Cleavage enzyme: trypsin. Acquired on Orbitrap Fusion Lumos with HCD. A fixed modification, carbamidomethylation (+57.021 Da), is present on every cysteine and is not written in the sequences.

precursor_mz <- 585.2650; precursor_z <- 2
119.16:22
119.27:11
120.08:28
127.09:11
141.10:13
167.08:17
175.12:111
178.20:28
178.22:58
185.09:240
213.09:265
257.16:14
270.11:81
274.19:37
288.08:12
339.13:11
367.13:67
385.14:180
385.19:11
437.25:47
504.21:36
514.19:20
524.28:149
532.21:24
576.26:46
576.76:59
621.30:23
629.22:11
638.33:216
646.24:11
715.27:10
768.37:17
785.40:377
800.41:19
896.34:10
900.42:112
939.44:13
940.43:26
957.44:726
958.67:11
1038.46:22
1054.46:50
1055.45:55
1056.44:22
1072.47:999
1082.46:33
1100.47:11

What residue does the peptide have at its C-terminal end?
Residue: arginine (R).

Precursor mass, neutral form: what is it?
The m/z less the proton mass (1.00728), all multiplied by 2, is 1168.515 Da.

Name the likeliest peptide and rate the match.
  PDGDFNSYVR - confident

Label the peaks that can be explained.
120.08 immonium F
175.12 y1
185.09 a2
213.09 b2
257.16 y2-NH3
270.11 b3
274.19 y2
288.08 int DGD
367.13 b4-H2O
385.14 b4
437.25 y3
504.21 a5
514.19 b5-H2O
524.28 y4
532.21 b5
576.26 prec-H2O²⁺
576.76 prec-H2O²⁺ iso1
621.30 y5-NH3
629.22 b6-NH3
638.33 y5
646.24 b6
715.27 b7-H2O
768.37 y6-NH3
785.40 y6
896.34 b8
900.42 y7
939.44 y8-H2O
940.43 y8-NH3
957.44 y8
1054.46 y9-H2O
1055.45 y9-NH3
1072.47 y9

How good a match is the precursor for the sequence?
+0.5 ppm, based on a calculated m/z of 585.2647.

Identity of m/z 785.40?
The signal at m/z 785.40 corresponds to y6, namely the last 6 residues (FNSYVR), charge 1+.

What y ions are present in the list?
y1, y2, y3, y4, y5, y6, y7, y8 and y9.

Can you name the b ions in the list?
b2, b3, b4, b5, b6 and b8.